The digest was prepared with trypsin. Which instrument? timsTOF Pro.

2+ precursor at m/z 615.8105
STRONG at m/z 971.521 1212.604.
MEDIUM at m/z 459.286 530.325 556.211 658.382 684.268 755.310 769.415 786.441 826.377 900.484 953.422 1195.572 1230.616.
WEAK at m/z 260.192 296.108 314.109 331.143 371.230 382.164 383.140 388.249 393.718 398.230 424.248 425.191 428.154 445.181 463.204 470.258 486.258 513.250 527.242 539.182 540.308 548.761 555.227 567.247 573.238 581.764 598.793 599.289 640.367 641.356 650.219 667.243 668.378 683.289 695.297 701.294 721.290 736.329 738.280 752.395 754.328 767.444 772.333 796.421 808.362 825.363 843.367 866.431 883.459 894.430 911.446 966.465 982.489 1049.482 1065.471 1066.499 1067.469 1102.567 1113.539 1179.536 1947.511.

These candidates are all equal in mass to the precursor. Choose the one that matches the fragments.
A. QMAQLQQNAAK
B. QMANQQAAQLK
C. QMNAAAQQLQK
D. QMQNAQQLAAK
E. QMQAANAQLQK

B; QMANQQAAQLK. Matching the b and y ions to the spectrum gives 5 for A, 16 for B, 7 for C, 7 for D and 5 for E.

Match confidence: 0.99
Fragment ions: y2 (260.192), b3-NH3 (314.109), b3 (331.143), y3-NH3 (371.230), y3 (388.249), y7++ (393.718), b4-NH3 (428.154), b4 (445.181), y4 (459.286), y9++ (486.258), y5 (530.325), b5-H2O (555.227), b5-NH3 (556.211), b5 (573.238), y6-NH3 (641.356), y6 (658.382), b6-H2O (683.289), b6-NH3 (684.268), b6 (701.294), b7-H2O (754.328), b7-NH3 (755.310), y7-NH3 (769.415), b7 (772.333), y7 (786.441), b8-H2O (825.363), b8 (843.367), y8-NH3 (883.459), y8 (900.484), b9-H2O (953.422), y9 (971.521), b10-H2O (1066.499), b10-NH3 (1067.469), y10 (1102.567), p (1230.616)